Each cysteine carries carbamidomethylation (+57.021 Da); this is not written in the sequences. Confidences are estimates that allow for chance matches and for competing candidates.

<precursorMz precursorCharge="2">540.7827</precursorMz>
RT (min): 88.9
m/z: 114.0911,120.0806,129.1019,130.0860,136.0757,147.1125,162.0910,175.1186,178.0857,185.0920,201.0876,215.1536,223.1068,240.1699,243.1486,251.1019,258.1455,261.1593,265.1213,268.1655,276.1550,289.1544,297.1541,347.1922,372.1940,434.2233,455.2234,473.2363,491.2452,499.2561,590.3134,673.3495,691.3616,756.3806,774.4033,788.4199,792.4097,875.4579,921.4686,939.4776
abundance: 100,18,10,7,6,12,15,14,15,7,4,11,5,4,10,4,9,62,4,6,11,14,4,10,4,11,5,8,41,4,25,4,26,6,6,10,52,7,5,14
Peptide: (+42.01)-VFTTVGSAEK, high
Elemental formula: C48H77N11O17; Monoisotopic mass: 1079.5499 Da; Intensity explained: 77%; Cleavages seen: 9 of 9; Protein's organism: Homo sapiens
Peak annotations:
a_1 114.0911
imm. F 120.0806
y_1-18 129.1019
y_1-17 130.0860
y_1 147.1125
int(AE) 201.0876
y_2-18 258.1455
a_2 261.1593
y_2 276.1550
b_2 289.1544
y_3 347.1922
b_3-18 372.1940
y_4 434.2233
b_4-18 473.2363
b_4 491.2452
b_5 590.3134
y_7-18 673.3495
y_7 691.3616
y_8-18 774.4033
y_8 792.4097
y_9-18 921.4686
y_9 939.4776

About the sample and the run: Sample source (organism): Homo sapiens. Digestion enzyme: trypsin. Fragmentation was carried out by HCD.